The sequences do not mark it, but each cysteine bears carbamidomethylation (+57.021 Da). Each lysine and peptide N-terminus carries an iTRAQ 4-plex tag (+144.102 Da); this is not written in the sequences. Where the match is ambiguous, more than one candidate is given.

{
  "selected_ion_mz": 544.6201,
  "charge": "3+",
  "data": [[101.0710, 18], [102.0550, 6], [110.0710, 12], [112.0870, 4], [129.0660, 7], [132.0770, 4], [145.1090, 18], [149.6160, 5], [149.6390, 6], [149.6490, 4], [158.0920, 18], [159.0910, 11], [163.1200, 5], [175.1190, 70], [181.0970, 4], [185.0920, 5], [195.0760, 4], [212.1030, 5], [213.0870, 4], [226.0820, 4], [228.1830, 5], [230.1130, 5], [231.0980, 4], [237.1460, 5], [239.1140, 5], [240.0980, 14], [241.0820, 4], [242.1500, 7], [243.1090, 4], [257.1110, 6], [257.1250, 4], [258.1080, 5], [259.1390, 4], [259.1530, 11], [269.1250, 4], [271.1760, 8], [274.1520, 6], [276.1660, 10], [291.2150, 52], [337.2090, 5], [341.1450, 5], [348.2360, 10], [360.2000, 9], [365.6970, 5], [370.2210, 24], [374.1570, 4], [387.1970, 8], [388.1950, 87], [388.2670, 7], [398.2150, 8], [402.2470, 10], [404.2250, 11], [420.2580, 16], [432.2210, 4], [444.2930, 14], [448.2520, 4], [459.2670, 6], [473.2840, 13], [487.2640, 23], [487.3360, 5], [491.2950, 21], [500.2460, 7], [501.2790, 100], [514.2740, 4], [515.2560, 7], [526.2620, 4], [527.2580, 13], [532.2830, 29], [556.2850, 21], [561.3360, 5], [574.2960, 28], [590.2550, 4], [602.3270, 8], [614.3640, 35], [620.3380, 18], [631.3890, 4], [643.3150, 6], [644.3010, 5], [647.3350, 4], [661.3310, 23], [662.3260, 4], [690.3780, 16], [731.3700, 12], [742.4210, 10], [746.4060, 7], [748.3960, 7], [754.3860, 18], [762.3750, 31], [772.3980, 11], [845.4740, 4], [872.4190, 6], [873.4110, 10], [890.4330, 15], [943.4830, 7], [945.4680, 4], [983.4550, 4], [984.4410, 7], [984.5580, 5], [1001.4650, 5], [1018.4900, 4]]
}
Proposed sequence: NEIIQQTEQQTR (99%)
Modified residues: only the fixed ones
Molecular formula: C64[13C]3H114N21[15N]O25
Calculated mass: 1630.8396 Da
Error: -0.7 ppm
Bond coverage: 11 of 11
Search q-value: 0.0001
Order taken from the database: none
Peak annotations:
101.0710,Q immonium
102.0550,E immonium
112.0870,R-NH3 immonium
145.1090,tag ion
158.0920,y1-NH3
175.1190,y1
212.1030,int QT-H2O
213.0870,int TE-H2O
230.1130,int QT
231.0980,int TE
240.0980,int EQ-H2O
242.1500,int IQ
257.1250,int QQ
258.1080,int EQ
259.1390,y2-NH3
259.1530,b1
276.1660,y2
360.2000,a2
387.1970,y3-NH3
388.1950,b2
404.2250,y3
473.2840,a3
501.2790,b3
514.2740,y4-H2O
515.2560,y4-NH3
532.2830,y4
614.3640,b4
643.3150,y5-H2O
644.3010,y5-NH3
661.3310,y5
742.4210,b5
762.3750,y6
872.4190,y7-H2O
873.4110,y7-NH3
890.4330,y7
1001.4650,y8-NH3
1018.4900,y8

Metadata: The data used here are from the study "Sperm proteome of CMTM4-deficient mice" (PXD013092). Species: Mus musculus. Sample conditions: material: sperm; itraq mix: Cmtm4 knockout and wild type. Proteins were digested with trypsin. The measurements were made on Q Exactive.